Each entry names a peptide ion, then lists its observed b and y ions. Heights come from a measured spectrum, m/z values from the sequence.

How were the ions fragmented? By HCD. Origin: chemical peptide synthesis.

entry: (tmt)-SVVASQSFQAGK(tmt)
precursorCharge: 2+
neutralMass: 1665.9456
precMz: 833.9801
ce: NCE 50
data:
  - [317.202, 100, "b_1"]
  - [376.276, 11, "y_1"]
  - [416.271, 63, "b_2"]
  - [433.297, 13, "y_2"]
  - [504.334, 7, "y_3"]
  - [515.339, 36, "b_3"]
  - [586.376, 22, "b_4"]
  - [632.393, 2, "y_4"]
  - [673.408, 7, "b_5"]
  - [801.467, 4, "b_6"]
  - [866.493, 2, "y_6"]
  - [888.499, 4, "b_7"]

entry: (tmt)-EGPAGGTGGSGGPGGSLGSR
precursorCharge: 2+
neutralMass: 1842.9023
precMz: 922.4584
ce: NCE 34
data:
  - [175.119, 23, "y_1"]
  - [262.151, 4, "y_2"]
  - [319.172, 12, "y_3"]
  - [359.213, 100, "b_1"]
  - [416.234, 47, "b_2"]
  - [432.257, 8, "y_4"]
  - [513.287, 7, "b_3"]
  - [519.289, 5, "y_5"]
  - [576.310, 7, "y_6"]
  - [584.324, 35, "b_4"]
  - [633.331, 2, "y_7"]
  - [641.346, 22, "b_5"]
  - [698.367, 16, "b_6"]
  - [714.845, 6, "y_18^2"]
  - [730.384, 16, "y_8"]
  - [743.356, 15, "y_19^2"]
  - [787.406, 12, "y_9"]
  - [799.415, 18, "b_7"]
  - [844.427, 15, "y_10"]
  - [856.436, 12, "b_8"]
  - [931.459, 9, "y_11"]
  - [988.481, 11, "y_12"]
  - [1000.490, 13, "b_10"]
  - [1045.502, 20, "y_13"]
  - [1057.511, 13, "b_11"]
  - [1114.533, 29, "b_12"]
  - [1146.550, 9, "y_14"]
  - [1203.571, 15, "y_15"]
  - [1260.593, 29, "y_16"]
  - [1268.607, 6, "b_14"]
  - [1325.628, 5, "b_15"]
  - [1331.630, 7, "y_17"]
  - [1412.660, 7, "b_16"]
  - [1428.683, 21, "y_18"]
  - [1485.704, 39, "y_19"]
  - [1525.744, 3, "b_17"]
  - [1669.798, 6, "b_19"]

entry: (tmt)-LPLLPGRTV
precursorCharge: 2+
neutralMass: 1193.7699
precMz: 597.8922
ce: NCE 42
data:
  - [118.086, 1, "y_1"]
  - [219.134, 8, "y_2"]
  - [265.158, 1, "y_5^2"]
  - [343.254, 100, "b_1"]
  - [375.235, 3, "y_3"]
  - [432.257, 2, "y_4"]
  - [440.307, 6, "b_2"]
  - [488.829, 5, "b_7^2"]
  - [529.309, 24, "y_5"]
  - [539.353, 1, "b_8^2"]
  - [553.391, 26, "b_3"]
  - [642.393, 6, "y_6"]
  - [666.475, 16, "b_4"]
  - [755.477, 4, "y_7"]
  - [820.549, 1, "b_6"]
  - [852.530, 51, "y_8"]

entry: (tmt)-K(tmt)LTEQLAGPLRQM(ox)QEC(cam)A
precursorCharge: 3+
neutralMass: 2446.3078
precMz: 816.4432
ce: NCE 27
data:
  - [250.086, 40, "y_2"]
  - [294.218, 5, "b_1^2"]
  - [350.760, 6, "b_2^2"]
  - [379.128, 7, "y_3"]
  - [401.284, 8, "b_3^2"]
  - [465.805, 32, "b_4^2"]
  - [507.187, 3, "y_4"]
  - [529.834, 64, "b_5^2"]
  - [574.763, 10, "y_9^2"]
  - [586.376, 86, "b_6^2"]
  - [603.274, 8, "y_10^2"]
  - [621.895, 100, "b_7^2"]
  - [638.792, 4, "y_11^2"]
  - [650.405, 55, "b_8^2"]
  - [654.222, 2, "y_5"]
  - [695.334, 2, "y_12^2"]
  - [698.932, 2, "b_9^2"]
  - [755.474, 9, "b_10^2"]
  - [782.281, 2, "y_6"]
  - [833.524, 13, "b_11^2"]
  - [897.554, 6, "b_12^2"]
  - [930.602, 5, "b_4"]
  - [938.382, 4, "y_7"]
  - [971.071, 9, "b_13^2"]
  - [1035.101, 10, "b_14^2"]
  - [1058.661, 4, "b_5"]
  - [1099.622, 24, "b_15^2"]
  - [1148.519, 9, "y_9"]
  - [1171.745, 5, "b_6"]
  - [1205.540, 18, "y_10"]
  - [1242.782, 5, "b_7"]
  - [1276.577, 14, "y_11"]
  - [1299.804, 3, "b_8"]
  - [1389.661, 3, "y_12"]
  - [1517.720, 2, "y_13"]

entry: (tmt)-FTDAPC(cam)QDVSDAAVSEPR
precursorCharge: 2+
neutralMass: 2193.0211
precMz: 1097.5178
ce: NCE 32
data:
  - [175.119, 3, "y_1"]
  - [272.172, 55, "y_2"]
  - [377.239, 20, "b_1"]
  - [478.286, 9, "b_2"]
  - [488.246, 9, "y_4"]
  - [587.315, 6, "y_5"]
  - [593.313, 100, "b_3"]
  - [664.350, 39, "b_4"]
  - [729.389, 49, "y_7"]
  - [844.416, 4, "y_8"]
  - [931.448, 5, "y_9"]
  - [1030.516, 17, "y_10"]
  - [1145.543, 5, "y_11"]
  - [1164.519, 13, "b_8"]
  - [1263.588, 4, "b_9"]
  - [1465.647, 7, "b_11"]
  - [1530.685, 9, "y_14"]
  - [1601.722, 10, "y_15"]

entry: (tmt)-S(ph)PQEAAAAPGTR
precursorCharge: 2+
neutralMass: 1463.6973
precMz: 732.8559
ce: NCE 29
data:
  - [175.119, 12, "y_1"]
  - [397.169, 100, "b_1"]
  - [430.241, 25, "y_4"]
  - [501.278, 11, "y_5"]
  - [534.775, 3, "y_11^2"]
  - [572.315, 7, "y_6"]
  - [622.280, 4, "b_3"]
  - [643.352, 11, "y_7"]
  - [714.389, 24, "y_8"]
  - [751.323, 11, "b_4"]
  - [822.360, 4, "b_5"]
  - [843.432, 4, "y_9"]
  - [893.397, 5, "b_6"]
  - [964.434, 8, "b_7"]
  - [971.490, 2, "y_10"]
  - [1035.471, 18, "b_8"]
  - [1068.543, 98, "y_11"]

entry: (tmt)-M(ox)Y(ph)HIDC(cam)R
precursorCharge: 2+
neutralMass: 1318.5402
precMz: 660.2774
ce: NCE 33
data:
  - [175.119, 5, "y_1"]
  - [335.150, 100, "y_2"]
  - [377.206, 1, "b_1"]
  - [450.177, 4, "y_3"]
  - [493.206, 1, "b_5^2"]
  - [563.261, 1, "y_4"]
  - [573.222, 2, "b_6^2"]
  - [700.320, 1, "y_5"]
  - [757.294, 2, "b_3"]
  - [870.378, 2, "b_4"]
  - [943.349, 2, "y_6"]
  - [985.405, 23, "b_5"]
  - [1145.436, 1, "b_6"]

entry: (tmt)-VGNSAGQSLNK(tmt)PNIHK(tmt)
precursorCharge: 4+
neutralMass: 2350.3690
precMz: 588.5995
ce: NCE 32
data:
  - [257.171, 33, "y_2^2"]
  - [313.713, 8, "y_3^2"]
  - [329.239, 4, "b_1"]
  - [376.276, 49, "y_1"]
  - [386.260, 8, "b_2"]
  - [398.929, 8, "y_6^3"]
  - [419.261, 47, "y_5^2"]
  - [436.943, 8, "y_7^3"]
  - [474.638, 10, "y_8^3"]
  - [500.303, 24, "b_3"]
  - [503.649, 24, "y_9^3"]
  - [513.335, 61, "y_2"]
  - [546.335, 8, "y_10^3"]
  - [565.342, 25, "y_11^3"]
  - [587.335, 65, "b_4"]
  - [597.890, 27, "y_6^2"]
  - [626.419, 10, "y_3"]
  - [654.911, 100, "y_7^2"]
  - [658.372, 63, "b_5"]
  - [659.374, 24, "b_15^3"]
  - [675.053, 4, "y_15^3"]
  - [711.453, 47, "y_8^2"]
  - [715.394, 49, "b_6"]
  - [740.462, 8, "y_4"]
  - [754.969, 100, "y_9^2"]
  - [757.938, 53, "b_11^2"]
  - [818.999, 16, "y_10^2"]
  - [837.514, 67, "y_5"]
  - [843.452, 25, "b_7"]
  - [847.509, 41, "y_11^2"]
  - [863.486, 22, "b_13^2"]
  - [920.028, 14, "b_14^2"]
  - [930.484, 20, "b_8"]
  - [1043.568, 4, "b_9"]
  - [1157.611, 4, "b_10"]